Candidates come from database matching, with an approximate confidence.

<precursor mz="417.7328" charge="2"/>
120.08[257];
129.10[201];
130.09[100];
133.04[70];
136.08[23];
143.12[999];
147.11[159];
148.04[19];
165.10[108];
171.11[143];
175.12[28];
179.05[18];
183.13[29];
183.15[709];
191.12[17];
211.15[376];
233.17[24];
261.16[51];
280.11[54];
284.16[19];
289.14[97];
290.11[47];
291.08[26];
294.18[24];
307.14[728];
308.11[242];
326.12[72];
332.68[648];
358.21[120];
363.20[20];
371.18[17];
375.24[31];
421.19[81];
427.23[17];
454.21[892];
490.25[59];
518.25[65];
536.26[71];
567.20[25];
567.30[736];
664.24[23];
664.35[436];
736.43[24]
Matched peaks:
- y1+, 147.11
- y2+, 307.14
- y3+, 454.21
- y4+, 567.30
- y5+, 664.35
- y5++, 332.68
- b2+, 171.11
- y1-H2O+, 129.10
- y1-NH3+, 130.09
- y2-H2O+, 289.14
- y2-NH3+, 290.11
- a2+, 143.12
- internal-LP-CO, 183.15
- internal-LP, 211.15
- internal-LF-CO, 233.17
- internal-LF, 261.16
- internal-FC(+57.02)-CO, 280.11
- internal-FC(+57.02), 308.11
- internal-PLF, 358.21
- internal-LFC(+57.02), 421.19
- internal-PLFC(+57.02), 518.25
- immonium F, 120.08
- immonium C(cam), 133.04
First choice: GLPLFC(+57.02)K [very high, 99%]
Modifications: carbamidomethylation on C6 | Theoretical neutral mass: 833.4469 Da | Precursor mass error: +4.9 ppm | Matched intensity: 92% | Bond coverage: 5 of 6 | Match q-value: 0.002 | Order not fixed by the main ion series: G1-L2

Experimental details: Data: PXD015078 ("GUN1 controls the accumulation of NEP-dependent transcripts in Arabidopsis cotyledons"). The sample comes from Arabidopsis thaliana. Recorded for this sample: strain: Col-0; genotype: wild type; material: seedlings (cotyledons); treatment: lincomycin; time: 6 days after sowing; extract: soluble protein fraction. The digesting enzyme was trypsin. The measurements were made on Q Exactive.